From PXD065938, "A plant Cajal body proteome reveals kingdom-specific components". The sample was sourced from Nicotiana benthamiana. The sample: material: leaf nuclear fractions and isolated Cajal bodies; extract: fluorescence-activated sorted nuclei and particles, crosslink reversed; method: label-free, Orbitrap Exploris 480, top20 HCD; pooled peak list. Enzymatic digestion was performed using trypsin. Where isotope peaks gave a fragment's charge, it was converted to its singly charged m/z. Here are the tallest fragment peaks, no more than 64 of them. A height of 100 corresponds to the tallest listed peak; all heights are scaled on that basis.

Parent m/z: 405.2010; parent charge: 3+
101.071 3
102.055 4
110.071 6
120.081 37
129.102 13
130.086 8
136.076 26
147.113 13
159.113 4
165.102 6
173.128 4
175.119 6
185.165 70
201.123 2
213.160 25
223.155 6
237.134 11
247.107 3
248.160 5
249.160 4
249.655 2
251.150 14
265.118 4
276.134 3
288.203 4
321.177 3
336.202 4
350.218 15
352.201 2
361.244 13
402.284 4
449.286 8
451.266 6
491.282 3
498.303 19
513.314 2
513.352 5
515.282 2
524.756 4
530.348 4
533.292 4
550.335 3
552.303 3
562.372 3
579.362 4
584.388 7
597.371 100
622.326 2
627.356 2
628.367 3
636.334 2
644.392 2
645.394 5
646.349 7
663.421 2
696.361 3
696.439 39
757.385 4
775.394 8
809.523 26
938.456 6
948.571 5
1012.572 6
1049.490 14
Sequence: FQYEDEVRK [0.99]
Modified residues: none
Molecular formula: C54H80N14O18
Monoisotopic mass: 1212.5775 Da
Precursor mass error: +3.0 ppm
Backbone bonds with an ion: 5 of 8
Observed mass: 1212.581 Da
Order taken from the database: F1-Q2, D5-E6, V7-R8
Ion assignments: y1 147.113; y3 402.284; y5 646.349; y6 775.394; y7 938.456; b2 276.134; y1-H2O 129.102; y1-NH3 130.086; y4-H2O 513.314; y6-H2O 757.385; y8-NH3 1049.490; y8-H2O²⁺ 524.756; imm Q 101.071; imm E 102.055; imm F 120.081; imm Y 136.076